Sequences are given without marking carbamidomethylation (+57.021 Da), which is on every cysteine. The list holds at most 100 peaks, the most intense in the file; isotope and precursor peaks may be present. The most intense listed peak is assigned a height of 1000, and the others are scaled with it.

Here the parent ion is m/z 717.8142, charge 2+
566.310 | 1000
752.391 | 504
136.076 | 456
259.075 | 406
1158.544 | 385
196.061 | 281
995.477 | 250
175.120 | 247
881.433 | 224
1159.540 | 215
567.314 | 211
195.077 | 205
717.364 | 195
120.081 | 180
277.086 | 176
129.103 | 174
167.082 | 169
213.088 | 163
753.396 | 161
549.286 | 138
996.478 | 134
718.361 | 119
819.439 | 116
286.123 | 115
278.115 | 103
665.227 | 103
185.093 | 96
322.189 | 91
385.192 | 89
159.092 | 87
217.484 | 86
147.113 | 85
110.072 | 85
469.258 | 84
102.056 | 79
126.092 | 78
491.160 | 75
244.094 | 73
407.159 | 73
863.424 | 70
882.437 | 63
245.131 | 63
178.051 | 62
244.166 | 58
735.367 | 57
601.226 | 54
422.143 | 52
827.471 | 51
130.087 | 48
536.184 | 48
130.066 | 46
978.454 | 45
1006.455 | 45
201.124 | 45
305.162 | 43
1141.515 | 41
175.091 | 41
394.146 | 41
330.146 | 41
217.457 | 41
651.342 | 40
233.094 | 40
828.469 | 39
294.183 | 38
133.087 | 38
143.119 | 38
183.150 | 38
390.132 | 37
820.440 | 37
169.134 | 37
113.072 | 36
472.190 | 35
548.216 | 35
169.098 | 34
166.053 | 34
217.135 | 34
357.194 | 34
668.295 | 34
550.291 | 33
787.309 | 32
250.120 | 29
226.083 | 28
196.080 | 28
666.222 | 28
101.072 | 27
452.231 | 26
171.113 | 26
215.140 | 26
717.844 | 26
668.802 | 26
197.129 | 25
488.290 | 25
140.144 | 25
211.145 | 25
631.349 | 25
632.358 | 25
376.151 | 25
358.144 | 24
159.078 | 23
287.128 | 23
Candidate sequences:
  EM(ox)YNEWPFFR | 0.99
Mass error: +4.5 ppm
Bond coverage: 8 of 9
Precursor neutral mass: 1433.614 Da
Stretches of unproven order: E1-M2
Peak identities:
mz,ion
175.120,y1+
322.189,y2+
469.258,y3+
566.310,y4+
752.391,y5+
881.433,y6+
995.477,y7+
1158.544,y8+
277.086,b2+
305.162,y2-NH3+
452.231,y3-NH3+
549.286,y4-NH3+
735.367,y5-NH3+
863.424,y6-H2O+
978.454,y7-NH3+
1141.515,y8-NH3+
213.088,b2-CH4SO+
259.075,b2-H2O+
376.151,b3-CH4SO+
422.143,b3-H2O+
536.184,b4-H2O+
665.227,b5-H2O+
102.056,a1+
217.135,int(PF-CO)
226.083,int(NE-H2O)
244.094,int(NE)
245.131,int(PF)
250.120,int(YN-CO)
278.115,int(YN)
407.159,int(YNE)
120.081,immonium F
136.076,immonium Y
159.092,immonium W
550.291,y4-NH3+ M+1
567.314,y4+ M+1
666.222,b5-H2O+ M+1
753.396,y5+ M+1
882.437,y6+ M+1
996.478,y7+ M+1
1159.540,y8+ M+1

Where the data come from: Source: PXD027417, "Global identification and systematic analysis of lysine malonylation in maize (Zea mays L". Material from Zea mays was analysed. Experimental condition: strain: Qingnong-11; material: young leaves; time: four-leaf stage; setting: greenhouse, 25 °C; extract: anti-malonyllysine antibody enrichment of tryptic peptides. Proteins were digested with trypsin. Which instrument and fragmentation? Q Exactive Plus and HCD.